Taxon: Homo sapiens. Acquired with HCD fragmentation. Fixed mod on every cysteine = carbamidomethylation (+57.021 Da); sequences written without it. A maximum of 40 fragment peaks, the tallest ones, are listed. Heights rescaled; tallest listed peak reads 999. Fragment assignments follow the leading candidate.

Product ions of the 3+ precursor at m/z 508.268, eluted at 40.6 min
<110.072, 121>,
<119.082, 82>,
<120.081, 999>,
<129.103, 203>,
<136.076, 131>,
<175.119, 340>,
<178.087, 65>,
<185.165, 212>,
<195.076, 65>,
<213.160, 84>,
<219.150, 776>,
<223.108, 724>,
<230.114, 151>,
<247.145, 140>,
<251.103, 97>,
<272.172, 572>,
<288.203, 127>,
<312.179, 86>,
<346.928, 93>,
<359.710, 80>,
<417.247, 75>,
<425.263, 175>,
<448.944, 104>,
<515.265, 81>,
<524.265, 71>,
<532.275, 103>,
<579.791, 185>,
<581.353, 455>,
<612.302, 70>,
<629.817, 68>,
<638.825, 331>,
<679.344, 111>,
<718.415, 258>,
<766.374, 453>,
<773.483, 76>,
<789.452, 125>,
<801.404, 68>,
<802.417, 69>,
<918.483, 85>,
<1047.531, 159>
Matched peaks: immonium F at 120.081, a2 at 219.150, y5 at 581.353, y1 at 175.119, y11²⁺ at 638.825, y6 at 718.415, int. VL-CO at 185.165, y10-NH3²⁺ at 579.791, y3 at 425.263, y9 at 1047.531, int. TQ at 230.114, b2 at 247.145, y7 at 789.452, immonium H at 110.072, y2 at 312.179, int. VL at 213.160, y9-H2O²⁺ at 515.265, y6²⁺ at 359.710, y11-H2O²⁺ at 629.817
Ranking:
* FVTQEEAHGVLHR, probability 90%
Bonds covered: 8 of 12; Order taken from the database: F1-V2, T3-Q4, G9-V10